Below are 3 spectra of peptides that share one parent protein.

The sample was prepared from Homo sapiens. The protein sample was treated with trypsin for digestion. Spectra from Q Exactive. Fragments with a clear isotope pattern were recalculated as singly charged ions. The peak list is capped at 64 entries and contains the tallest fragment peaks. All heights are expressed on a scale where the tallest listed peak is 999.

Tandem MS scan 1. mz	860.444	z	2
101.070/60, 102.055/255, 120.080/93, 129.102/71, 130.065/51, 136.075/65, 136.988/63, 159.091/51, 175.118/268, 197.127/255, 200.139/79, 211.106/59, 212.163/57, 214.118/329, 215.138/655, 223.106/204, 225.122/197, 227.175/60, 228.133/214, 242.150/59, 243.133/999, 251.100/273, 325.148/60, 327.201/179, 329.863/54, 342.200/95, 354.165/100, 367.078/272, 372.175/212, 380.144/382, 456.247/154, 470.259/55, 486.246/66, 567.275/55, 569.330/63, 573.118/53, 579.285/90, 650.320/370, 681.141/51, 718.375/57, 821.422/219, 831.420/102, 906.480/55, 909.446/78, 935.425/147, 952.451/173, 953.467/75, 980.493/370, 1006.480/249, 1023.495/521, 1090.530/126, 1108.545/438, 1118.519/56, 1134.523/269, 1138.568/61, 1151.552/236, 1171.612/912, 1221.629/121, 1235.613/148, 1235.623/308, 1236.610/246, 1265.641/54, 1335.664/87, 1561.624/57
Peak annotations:
y1 +R: 175.118
y4 +QFE: 579.285
y5 +A: 650.320
y6 +K(carb): 821.422
y7 +M: 952.451
y8 +A: 1023.495
y9 +Q: 1151.552
b2 +LE: 243.133
b3 +V: 342.200
b4 +N: 456.247
b5 +L: 569.330
y7-17: 935.425
y8-17: 1006.480
y9-17: 1134.523
y9-18^2: 567.275
b2-18: 225.122
a2: 215.138
NL-28 internal: 200.139
VN internal: 214.118
NL internal: 228.133
LQ internal: 242.150
VNL internal: 327.201
imm Q: 101.070
imm E: 102.055
imm F: 120.080
Likeliest peptide: LEVNLQAMK(carb)AQFER [good]

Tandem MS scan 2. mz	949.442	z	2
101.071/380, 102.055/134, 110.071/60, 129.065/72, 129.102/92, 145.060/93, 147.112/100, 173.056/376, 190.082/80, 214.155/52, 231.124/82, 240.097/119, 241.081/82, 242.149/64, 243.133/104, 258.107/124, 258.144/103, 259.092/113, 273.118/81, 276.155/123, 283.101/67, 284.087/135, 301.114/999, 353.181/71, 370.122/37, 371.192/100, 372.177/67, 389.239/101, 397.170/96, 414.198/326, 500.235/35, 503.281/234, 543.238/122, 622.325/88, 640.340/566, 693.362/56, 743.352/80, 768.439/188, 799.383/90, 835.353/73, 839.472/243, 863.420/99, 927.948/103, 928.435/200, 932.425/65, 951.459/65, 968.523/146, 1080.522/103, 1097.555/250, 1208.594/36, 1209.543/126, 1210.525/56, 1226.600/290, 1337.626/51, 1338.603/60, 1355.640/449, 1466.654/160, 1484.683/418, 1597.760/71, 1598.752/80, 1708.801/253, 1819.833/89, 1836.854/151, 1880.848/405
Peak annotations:
y1 +K: 147.112
y2 +E: 276.155
y3 +L: 389.239
y4 +N: 503.281
y5 +H: 640.340
y6 +K: 768.439
y7 +A: 839.472
y8 +E: 968.523
y9 +E: 1097.555
y10 +E: 1226.600
y11 +E: 1355.640
y12 +E: 1484.683
y13 +L: 1597.760
y13^2: 799.383
y14^2 +Q: 863.420
b1 +(carb)-E: 173.056
b2 +Q: 301.114
b3 +L: 414.198
b4 +E: 543.238
y1-18: 129.102
y2-18: 258.144
y5-18: 622.325
y9-17: 1080.522
y10-18: 1208.594
y11-18: 1337.626
y11-17: 1338.603
y14-17: 1708.801
b2-18: 283.101
b2-17: 284.087
b3-17: 397.170
a1: 145.060
a2: 273.118
QL-28 internal: 214.155
EE-18 internal: 241.081
QL internal: 242.149
LE internal: 243.133
EE internal: 259.092
QLE-18 internal: 353.181
QLE internal: 371.192
LEE internal: 372.177
QLEE internal: 500.235
imm Q: 101.071
imm E: 102.055
imm H: 110.071
y13 13C: 1598.752
Likeliest peptide: (carb)-EQLEEEEEAKHNLEK [good]

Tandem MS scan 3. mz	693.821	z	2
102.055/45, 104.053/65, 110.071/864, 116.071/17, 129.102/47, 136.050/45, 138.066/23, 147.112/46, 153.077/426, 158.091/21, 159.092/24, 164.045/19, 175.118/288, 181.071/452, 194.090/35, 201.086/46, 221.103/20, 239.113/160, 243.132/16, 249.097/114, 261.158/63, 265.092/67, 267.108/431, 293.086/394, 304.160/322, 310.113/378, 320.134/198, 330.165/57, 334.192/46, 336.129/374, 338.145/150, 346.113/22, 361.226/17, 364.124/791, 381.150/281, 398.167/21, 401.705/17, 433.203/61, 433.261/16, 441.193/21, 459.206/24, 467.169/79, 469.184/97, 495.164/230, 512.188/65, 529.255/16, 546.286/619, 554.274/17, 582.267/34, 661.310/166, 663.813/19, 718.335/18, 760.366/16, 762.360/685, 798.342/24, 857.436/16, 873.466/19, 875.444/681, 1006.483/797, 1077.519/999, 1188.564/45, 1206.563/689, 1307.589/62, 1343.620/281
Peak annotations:
y1 +R: 175.118
y2 +E: 304.160
y3 +E: 433.203
y4 +L: 546.286
y5 +D: 661.310
y6 +T: 762.360
y7 +I: 875.444
y8 +M: 1006.483
y9 +A: 1077.519
y10 +E: 1206.563
b1 +(carb)-H: 181.071
b2 +E: 310.113
b3 +A: 381.150
b4 +M: 512.188
y1-17: 158.091
y4-17: 529.255
y7-18: 857.436
a1: 153.077
EA internal: 201.086
LE internal: 243.132
ITD internal: 330.165
TDLE internal: 459.206
imm E: 102.055
imm M: 104.053
imm H: 110.071
Likeliest peptide: (carb)-HEAMITDLEER [good]

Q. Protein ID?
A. Myosin-9 (MYH9, P35579).